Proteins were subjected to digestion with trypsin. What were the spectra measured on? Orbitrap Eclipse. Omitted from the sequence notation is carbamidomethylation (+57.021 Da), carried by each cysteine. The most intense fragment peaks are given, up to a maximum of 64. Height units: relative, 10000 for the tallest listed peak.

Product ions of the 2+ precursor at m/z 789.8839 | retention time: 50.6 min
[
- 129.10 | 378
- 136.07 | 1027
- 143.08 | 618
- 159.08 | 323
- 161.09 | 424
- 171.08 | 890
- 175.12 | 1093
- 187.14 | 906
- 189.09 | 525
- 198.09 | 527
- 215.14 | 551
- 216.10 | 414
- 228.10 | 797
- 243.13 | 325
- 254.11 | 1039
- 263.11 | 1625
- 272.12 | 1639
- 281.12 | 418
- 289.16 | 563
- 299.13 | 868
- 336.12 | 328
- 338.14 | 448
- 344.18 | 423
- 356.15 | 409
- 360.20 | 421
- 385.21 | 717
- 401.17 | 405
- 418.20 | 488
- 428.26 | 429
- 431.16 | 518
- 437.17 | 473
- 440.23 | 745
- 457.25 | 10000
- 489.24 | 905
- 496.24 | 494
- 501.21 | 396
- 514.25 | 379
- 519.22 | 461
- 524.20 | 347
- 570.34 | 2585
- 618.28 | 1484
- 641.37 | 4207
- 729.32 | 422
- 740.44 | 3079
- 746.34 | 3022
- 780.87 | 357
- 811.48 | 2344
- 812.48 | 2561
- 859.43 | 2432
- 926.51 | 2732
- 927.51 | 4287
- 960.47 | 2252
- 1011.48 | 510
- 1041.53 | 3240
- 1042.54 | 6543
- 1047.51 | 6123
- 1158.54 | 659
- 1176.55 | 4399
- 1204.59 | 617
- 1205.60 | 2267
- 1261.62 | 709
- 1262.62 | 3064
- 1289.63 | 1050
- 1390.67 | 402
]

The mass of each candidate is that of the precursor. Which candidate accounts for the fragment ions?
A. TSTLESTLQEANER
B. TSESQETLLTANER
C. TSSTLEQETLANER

Select A (TSTLESTLQEANER). Matching b and y ions: 12 for A, 6 for B and 6 for C.

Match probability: 0.99
Fragment assignments: y1 175.12; y3 418.20; y4 489.24; y5 618.28; y6 746.34; y7 859.43; y8 960.47; y9 1047.51; y10 1176.55; y11 1289.63; y12 1390.67; b2 189.09; y6-NH3 729.32; y10-H2O 1158.54; b2-H2O 171.08; b3-H2O 272.12; b4-H2O 385.21; b5-H2O 514.25; a2 161.09; internal TLE 344.18